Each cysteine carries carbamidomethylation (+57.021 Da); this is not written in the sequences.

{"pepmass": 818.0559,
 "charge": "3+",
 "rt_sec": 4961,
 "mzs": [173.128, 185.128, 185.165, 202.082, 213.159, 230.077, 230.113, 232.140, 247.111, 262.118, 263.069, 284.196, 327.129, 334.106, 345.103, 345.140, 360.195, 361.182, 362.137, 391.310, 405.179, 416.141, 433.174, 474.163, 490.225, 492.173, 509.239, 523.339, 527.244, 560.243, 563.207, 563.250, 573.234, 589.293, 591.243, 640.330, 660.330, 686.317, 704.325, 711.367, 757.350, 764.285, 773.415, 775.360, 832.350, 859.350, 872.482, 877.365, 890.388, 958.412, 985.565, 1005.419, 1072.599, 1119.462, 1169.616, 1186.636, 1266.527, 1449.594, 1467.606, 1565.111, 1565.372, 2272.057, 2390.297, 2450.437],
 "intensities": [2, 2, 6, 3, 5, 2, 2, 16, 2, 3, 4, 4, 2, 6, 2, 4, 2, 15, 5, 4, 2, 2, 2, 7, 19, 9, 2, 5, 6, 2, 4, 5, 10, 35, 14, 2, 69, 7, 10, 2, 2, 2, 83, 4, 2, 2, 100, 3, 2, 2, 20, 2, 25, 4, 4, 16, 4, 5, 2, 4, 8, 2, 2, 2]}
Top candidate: SAADM[Oxidation]VLADDNFNSIVLAVEEGR (prob. 99%)
Mods: oxidation on M5 | Formula: C103H166N28O39S | Precursor error: -5.3 ppm | Observed mass: 2451.146 Da | Order taken from the database: S1-A3, G22-R23
Interpreted peaks: 232.140 y2 | 361.182 y3 | 490.225 y4 | 589.293 y5 | 660.330 y6 | 773.415 y7 | 872.482 y8 | 985.565 y9 | 1072.599 y10 | 1186.636 y11 | 230.113 b3 | 345.140 b4 | 492.173 b5 | 591.243 b6 | 704.325 b7 | 775.360 b8 | 890.388 b9 | 1005.419 b10 | 1119.462 b11 | 1266.527 b12 | 1467.606 b14 | 1169.616 y11-NH3 | 327.129 b4-H2O | 474.163 b5-H2O | 527.244 b6-CH4SO | 573.234 b6-H2O | 640.330 b7-CH4SO | 686.317 b7-H2O | 711.367 b8-CH4SO | 757.350 b8-H2O | 1449.594 b14-H2O | 563.250 a6 | 185.128 int(LA) | 185.165 int(VL-CO) | 202.082 int(NS) | 213.159 int(VL) | 230.077 int(DN) | 247.111 int(M[Oxidation]V) | 262.118 int(NF) | 263.069 int(DM[Oxidation]) | 284.196 int(VLA) | 334.106 int(ADM[Oxidation]) | 345.103 int(DDN) | 360.195 int(M[Oxidation]VL) | 362.137 int(DM[Oxidation]V) | 416.141 int(ADDN) | 433.174 int(ADM[Oxidation]V)

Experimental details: Species of origin: Schistosoma mansoni. Conditions of this sample: material: esophageal fragment of adult worm; time: adult, 45 days after mouse infection. Protease for the digest: trypsin. The measurements were made on Q Exactive HF.